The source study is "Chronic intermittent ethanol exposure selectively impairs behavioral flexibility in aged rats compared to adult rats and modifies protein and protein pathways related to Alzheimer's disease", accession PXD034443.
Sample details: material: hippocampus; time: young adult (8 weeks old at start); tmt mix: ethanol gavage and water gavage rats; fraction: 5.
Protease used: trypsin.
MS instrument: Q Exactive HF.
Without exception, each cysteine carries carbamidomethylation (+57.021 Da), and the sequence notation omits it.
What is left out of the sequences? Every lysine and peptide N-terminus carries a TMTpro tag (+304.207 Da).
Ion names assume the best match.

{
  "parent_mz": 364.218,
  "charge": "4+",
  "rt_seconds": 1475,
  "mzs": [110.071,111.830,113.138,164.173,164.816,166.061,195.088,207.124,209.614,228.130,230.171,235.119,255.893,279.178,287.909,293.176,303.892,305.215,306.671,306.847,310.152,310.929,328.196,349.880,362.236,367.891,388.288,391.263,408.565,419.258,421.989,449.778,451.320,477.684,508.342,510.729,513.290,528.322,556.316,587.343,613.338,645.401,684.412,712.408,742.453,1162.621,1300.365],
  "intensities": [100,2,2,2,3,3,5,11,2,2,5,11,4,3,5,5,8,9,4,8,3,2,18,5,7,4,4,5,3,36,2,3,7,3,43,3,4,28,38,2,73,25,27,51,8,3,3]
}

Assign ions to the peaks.
451.320 is y1; 508.342 is y2; 645.401 is y3; 742.453 is y4; 449.778 is y6²⁺; 362.236 is b1; 419.258 is b2; 556.316 is b3; 613.338 is b4; 712.408 is b5; 391.263 is a2; 528.322 is a3; 684.412 is a5; 195.088 is GH internal; 207.124 is PH-CO internal; 235.119 is PH internal; 110.071 is immonium H; 305.215 is intact tag

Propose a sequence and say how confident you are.
GGHGVPHGK [99%]

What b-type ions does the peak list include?
b1, b2, b3, b4 and b5.

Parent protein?
Centrosomal protein 170 (Cep170, A0A0G2K315), residues 491 to 499; it is shared, with other genes numbering 1.

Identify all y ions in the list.
y1, y2, y3, y4 and y6.